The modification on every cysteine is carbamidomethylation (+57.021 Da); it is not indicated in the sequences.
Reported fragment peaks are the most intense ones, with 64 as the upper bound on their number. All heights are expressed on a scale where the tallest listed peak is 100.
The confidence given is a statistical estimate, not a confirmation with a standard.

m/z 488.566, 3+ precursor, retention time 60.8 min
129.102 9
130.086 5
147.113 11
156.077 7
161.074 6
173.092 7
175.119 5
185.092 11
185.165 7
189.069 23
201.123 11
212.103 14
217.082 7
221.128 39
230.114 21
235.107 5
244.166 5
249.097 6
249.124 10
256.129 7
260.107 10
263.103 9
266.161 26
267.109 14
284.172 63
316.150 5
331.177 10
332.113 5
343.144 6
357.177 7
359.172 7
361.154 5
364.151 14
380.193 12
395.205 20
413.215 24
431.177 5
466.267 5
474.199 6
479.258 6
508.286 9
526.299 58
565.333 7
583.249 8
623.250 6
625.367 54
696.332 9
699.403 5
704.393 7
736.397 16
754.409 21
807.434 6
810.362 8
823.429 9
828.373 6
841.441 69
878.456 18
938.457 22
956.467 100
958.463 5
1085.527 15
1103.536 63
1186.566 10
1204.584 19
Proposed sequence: MGATFDSEVLEHK
Confidence: 99%
Mods: none | Molecular formula: C63H98N16O22S | Monoisotopic mass: 1462.6762 Da | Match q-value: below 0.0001
Ion assignments:
129.102 9 y1-H2O
130.086 5 y1-NH3
147.113 11 y1
156.077 7 none
161.074 6 a2
173.092 7 internal-AT
175.119 5 none
185.092 11 none
185.165 7 none
189.069 23 b2
201.123 11 none
212.103 14 internal-GAT-H2O
217.082 7 internal-SE
221.128 39 internal-TF-CO
230.114 21 internal-GAT
235.107 5 internal-FD-CO
244.166 5 none
249.097 6 internal-EH-H2O
249.124 10 internal-TF
256.129 7 none
260.107 10 b3
263.103 9 internal-FD
266.161 26 y2-H2O
267.109 14 internal-EH
284.172 63 y2
316.150 5 internal-SEV
331.177 10 none
332.113 5 none
343.144 6 b4-H2O
357.177 7 none
359.172 7 none
361.154 5 b4
364.151 14 internal-TFD
380.193 12 internal-LEH
395.205 20 y3-H2O
413.215 24 y3
431.177 5 internal-DSEV
466.267 5 none
474.199 6 none
479.258 6 internal-VLEH
508.286 9 y4-H2O
526.299 58 y4
565.333 7 none
583.249 8 none
623.250 6 b6
625.367 54 y5
696.332 9 none
699.403 5 none
704.393 7 none
736.397 16 y6-H2O
754.409 21 y6
807.434 6 none
810.362 8 none
823.429 9 y7-H2O
828.373 6 none
841.441 69 y7
878.456 18 none
938.457 22 y8-H2O
956.467 100 y8
958.463 5 none
1085.527 15 y9-H2O
1103.536 63 y9
1186.566 10 y10-H2O
1204.584 19 y10

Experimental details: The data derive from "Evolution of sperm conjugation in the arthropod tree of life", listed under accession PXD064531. Sample conditions: organism: Cuerna striata; material: spermatostyles (pooled from several males); extract: SDS-PAGE gel slice, in-gel tryptic digest; fraction: gel slice 2. Protease for the digest: trypsin. Acquired on Orbitrap Fusion Lumos.